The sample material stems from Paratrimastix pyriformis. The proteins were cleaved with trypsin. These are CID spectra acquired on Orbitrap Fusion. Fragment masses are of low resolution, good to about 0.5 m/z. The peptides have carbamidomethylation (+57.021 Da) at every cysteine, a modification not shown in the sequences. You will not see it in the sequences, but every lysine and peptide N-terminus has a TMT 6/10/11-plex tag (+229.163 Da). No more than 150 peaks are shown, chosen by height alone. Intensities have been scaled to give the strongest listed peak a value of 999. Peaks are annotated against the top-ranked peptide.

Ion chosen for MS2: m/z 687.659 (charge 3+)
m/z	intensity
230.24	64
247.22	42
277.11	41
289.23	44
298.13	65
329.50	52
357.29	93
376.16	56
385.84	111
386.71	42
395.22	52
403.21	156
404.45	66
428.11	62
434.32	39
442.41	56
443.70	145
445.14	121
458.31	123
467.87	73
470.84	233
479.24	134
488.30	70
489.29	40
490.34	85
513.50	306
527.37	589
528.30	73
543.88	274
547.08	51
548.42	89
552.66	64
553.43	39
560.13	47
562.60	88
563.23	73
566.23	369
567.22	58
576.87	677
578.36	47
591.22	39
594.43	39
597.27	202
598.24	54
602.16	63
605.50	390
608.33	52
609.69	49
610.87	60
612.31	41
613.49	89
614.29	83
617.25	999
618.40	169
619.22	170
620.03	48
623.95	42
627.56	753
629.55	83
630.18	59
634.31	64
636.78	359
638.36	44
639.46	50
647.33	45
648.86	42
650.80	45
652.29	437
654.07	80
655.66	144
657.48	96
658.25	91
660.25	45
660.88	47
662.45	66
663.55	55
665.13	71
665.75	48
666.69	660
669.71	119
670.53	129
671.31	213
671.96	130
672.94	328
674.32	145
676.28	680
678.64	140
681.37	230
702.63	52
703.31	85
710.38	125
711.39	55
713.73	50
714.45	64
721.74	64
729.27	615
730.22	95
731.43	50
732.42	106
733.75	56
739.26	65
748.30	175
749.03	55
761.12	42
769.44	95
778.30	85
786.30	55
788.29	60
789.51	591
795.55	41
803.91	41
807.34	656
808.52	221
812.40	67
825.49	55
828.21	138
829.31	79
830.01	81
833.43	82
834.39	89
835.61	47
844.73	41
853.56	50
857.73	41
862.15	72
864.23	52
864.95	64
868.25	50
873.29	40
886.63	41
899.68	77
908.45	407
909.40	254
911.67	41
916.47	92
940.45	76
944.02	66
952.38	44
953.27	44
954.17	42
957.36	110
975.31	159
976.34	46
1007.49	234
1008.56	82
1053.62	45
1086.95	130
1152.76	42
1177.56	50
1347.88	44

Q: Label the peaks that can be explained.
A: 289.23 -> y2 +NR | 403.21 -> y3 +N | 566.23 -> y4 +Y | 729.27 -> y5 +Y | 828.21 -> y6 +V | 975.31 -> y7 +M(+15.99) | 636.78 -> y10²⁺ +PAE | 674.32 -> b4 | 789.51 -> b5 +D | 957.36 -> b7 +PA | 479.24 -> b7²⁺ | 617.25 -> b9²⁺ +EM(+15.99) | 666.69 -> b10²⁺ +V | 748.30 -> b11²⁺ +Y | 830.01 -> b12²⁺ +Y | 543.88 -> b8²⁺ or y8-H2O²⁺ | 567.22 -> y4 M+1 | 730.22 -> y5 M+1 | 829.31 -> y6 M+1 | 976.34 -> y7 M+1

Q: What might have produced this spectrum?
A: AIEMDPAEM(+15.99)VYYNNR, very high

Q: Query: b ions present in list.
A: b4, b5, b7, b9, b10, b11 and b12.

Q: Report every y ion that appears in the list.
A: y2, y3, y4, y5, y6, y7 and y10.

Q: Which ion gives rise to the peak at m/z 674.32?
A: m/z 674.32: b4, the first 4 residues (AIEM), charge 1+.